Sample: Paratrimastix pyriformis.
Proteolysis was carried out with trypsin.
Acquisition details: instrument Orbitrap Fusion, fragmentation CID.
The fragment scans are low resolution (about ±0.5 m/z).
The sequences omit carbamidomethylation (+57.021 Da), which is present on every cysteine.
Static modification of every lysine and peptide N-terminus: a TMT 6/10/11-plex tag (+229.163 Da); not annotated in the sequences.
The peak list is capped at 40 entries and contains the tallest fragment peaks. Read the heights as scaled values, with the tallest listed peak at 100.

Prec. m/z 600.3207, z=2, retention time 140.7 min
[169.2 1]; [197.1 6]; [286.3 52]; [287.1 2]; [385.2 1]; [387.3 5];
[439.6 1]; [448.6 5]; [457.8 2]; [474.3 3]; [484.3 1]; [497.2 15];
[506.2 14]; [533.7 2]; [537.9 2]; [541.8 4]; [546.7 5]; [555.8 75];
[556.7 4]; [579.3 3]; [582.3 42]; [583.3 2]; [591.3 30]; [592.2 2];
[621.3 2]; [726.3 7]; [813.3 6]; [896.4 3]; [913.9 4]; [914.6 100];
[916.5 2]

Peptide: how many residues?
The peptide is 9 residues long.

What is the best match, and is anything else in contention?
1. AFMFSTPVA (almost certain)

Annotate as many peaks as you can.
286.3 [y3]; 387.3 [y4]; 474.3 [y5]; 579.3 [b3]; 591.3 [precursor-18^2+]; 726.3 [b4]; 813.3 [b5]; 896.4 [b6-18]; 914.6 [b6]

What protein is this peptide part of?
Tenascin (PAPYR_951, A0ABQ8UT77), residues 2868 to 2876 (not unique: other genes encoding it, 1).

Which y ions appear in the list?
y3, y4 and y5.

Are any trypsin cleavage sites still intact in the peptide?
It has none.

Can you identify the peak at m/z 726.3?
Assignment for m/z 726.3: b4, i.e. the first 4 residues (AFMF), charge 1+.